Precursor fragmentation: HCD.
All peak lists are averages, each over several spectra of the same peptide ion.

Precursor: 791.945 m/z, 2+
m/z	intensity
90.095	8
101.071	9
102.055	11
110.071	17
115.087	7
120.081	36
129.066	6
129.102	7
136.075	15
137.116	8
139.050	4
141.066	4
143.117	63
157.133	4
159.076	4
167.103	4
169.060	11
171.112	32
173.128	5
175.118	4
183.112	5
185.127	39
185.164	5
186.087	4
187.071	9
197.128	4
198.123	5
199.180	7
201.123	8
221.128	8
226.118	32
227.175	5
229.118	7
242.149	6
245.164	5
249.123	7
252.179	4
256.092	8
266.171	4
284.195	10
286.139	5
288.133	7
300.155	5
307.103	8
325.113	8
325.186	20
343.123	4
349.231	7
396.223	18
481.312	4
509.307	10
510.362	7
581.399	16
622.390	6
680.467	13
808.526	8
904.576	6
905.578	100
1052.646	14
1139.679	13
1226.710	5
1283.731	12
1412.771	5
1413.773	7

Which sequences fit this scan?
AVEGSSFPQVALLVR[+10.0083] (confidence 0.99)

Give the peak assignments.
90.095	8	unassigned
101.071	9	immonium Q
102.055	11	immonium E
110.071	17	unassigned
115.087	7	unassigned
120.081	36	immonium F
129.066	6	unassigned
129.102	7	unassigned
136.075	15	unassigned
137.116	8	unassigned
139.050	4	unassigned
141.066	4	unassigned
143.117	63	a2
157.133	4	unassigned
159.076	4	internal EG-28
167.103	4	unassigned
169.060	11	internal EG-18
171.112	32	b2
173.128	5	unassigned
175.118	4	unassigned
183.112	5	unassigned
185.127	39	y1
185.164	5	unassigned
186.087	4	unassigned
187.071	9	internal EG
197.128	4	unassigned
198.123	5	internal PQ-28
199.180	7	internal LL-28
201.123	8	internal VE-28
221.128	8	unassigned
226.118	32	internal PQ
227.175	5	internal LL
229.118	7	internal VE
242.149	6	unassigned
245.164	5	unassigned
249.123	7	unassigned
252.179	4	unassigned
256.092	8	unassigned
266.171	4	unassigned
284.195	10	y2
286.139	5	internal VEG
288.133	7	unassigned
300.155	5	b3
307.103	8	unassigned
325.113	8	unassigned
325.186	20	internal PQV
343.123	4	unassigned
349.231	7	unassigned
396.223	18	internal PQVA
481.312	4	unassigned
509.307	10	internal PQVAL
510.362	7	y4
581.399	16	y5
622.390	6	internal PQVALL
680.467	13	y6
808.526	8	y7
904.576	6	unassigned
905.578	100	y8
1052.646	14	y9
1139.679	13	y10
1226.710	5	y11
1283.731	12	y12
1412.771	5	y13
1413.773	7	y13 13C

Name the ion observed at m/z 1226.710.
The peak at m/z 1226.710 comes from y11, that is, the last 11 residues (SSFPQVALLVR), charge 1+.

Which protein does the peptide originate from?
Proline--tRNA ligase (proS, P16659), residues 285 to 299.

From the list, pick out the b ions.
b2 and b3.

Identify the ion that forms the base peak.
m/z 905.578 is identified as y8, representing the last 8 residues (PQVALLVR), charge 1+.